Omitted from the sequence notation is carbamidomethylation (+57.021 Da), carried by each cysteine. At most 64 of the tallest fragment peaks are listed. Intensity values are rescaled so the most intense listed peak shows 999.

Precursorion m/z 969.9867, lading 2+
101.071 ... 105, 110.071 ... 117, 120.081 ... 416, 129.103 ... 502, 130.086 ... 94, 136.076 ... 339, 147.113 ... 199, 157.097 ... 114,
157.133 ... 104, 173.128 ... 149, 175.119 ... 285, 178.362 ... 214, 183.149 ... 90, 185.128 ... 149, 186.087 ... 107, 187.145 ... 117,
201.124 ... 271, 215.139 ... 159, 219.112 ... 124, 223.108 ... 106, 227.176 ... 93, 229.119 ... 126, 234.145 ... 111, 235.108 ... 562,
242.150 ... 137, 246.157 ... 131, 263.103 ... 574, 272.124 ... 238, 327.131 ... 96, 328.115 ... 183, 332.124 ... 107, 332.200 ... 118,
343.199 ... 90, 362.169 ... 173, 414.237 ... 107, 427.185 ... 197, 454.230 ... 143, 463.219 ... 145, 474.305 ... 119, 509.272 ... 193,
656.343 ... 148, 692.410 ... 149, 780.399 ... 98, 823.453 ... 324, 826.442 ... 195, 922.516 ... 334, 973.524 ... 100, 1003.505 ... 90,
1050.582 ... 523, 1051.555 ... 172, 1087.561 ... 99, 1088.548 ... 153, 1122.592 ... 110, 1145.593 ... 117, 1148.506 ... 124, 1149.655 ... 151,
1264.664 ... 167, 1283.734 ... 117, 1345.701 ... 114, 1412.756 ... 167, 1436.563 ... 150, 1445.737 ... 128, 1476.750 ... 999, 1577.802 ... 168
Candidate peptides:
1) DFVTPDDVQVMAFSVLR [confident, 99%]
Mods: none
Theoretical neutral mass: 1937.9557 Da
Precursor error: +1.6 ppm
Matched intensity: 51%
Cleavages seen: 11 of 16
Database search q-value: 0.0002
From protein: MoxR-related protein (VC_A0175, Q9KMZ1)
Species: Vibrio cholerae
Peak assignments:
175.119  y1
474.305  y4
692.410  y6
823.453  y7
922.516  y8
1050.582  y9
1149.655  y10
1264.664  y11
1476.750  y13
1577.802  y14
263.103  b2
362.169  b3
463.219  b4
780.399  y14-H2O(2+)
235.108  a2
173.128  internal-VT-CO
201.124  internal-VT
219.112  internal-AF
328.115  internal-PDD
427.185  internal-PDDV
101.071  imm. Q
120.081  imm. F

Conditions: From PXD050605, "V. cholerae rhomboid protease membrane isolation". The sample was sourced from Vibrio cholerae O1 biovar El Tor str. N16961. Proteins were proteolysed with trypsin. MS used: Orbitrap Fusion Lumos.